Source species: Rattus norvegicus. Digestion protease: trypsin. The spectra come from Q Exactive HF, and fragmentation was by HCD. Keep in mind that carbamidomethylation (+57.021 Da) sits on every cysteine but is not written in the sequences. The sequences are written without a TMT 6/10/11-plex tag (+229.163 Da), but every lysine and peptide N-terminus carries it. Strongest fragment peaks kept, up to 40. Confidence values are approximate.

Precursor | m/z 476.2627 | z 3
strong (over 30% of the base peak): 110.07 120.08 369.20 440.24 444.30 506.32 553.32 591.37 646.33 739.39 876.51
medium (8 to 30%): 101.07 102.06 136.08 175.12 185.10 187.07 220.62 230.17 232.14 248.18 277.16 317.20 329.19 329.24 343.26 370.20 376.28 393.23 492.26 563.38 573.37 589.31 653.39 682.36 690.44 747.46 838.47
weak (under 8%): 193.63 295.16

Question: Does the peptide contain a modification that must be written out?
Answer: No modifications to list.

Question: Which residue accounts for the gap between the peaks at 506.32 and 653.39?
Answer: With a residue mass of 147.07, phenylalanine (F) matches the gap of 147.07.

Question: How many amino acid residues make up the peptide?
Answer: 10 residues in total.

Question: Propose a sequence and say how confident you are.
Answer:
#1 YIFQGPYGPR, 99%

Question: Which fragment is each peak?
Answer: 101.07 = immonium Q | 120.08 = immonium F | 136.08 = immonium Y | 175.12 = y1 | 230.17 = cleaved tag | 295.16 = y5(2+) | 329.19 = y3 | 393.23 = b1 | 492.26 = y4 | 506.32 = b2 | 589.31 = y5 | 646.33 = y6 | 653.39 = b3 | 838.47 = b5
Probable second peptide in the scan: LTFVGELAHGR [z=3] - 232.14 = y2 | 369.20 = y3 | 440.24 = y4 | 444.30 = b2 | 553.32 = y5 | 591.37 = b3 | 682.36 = y6 | 690.44 = b4 | 739.39 = y7 | 747.46 = b5 | 876.51 = b6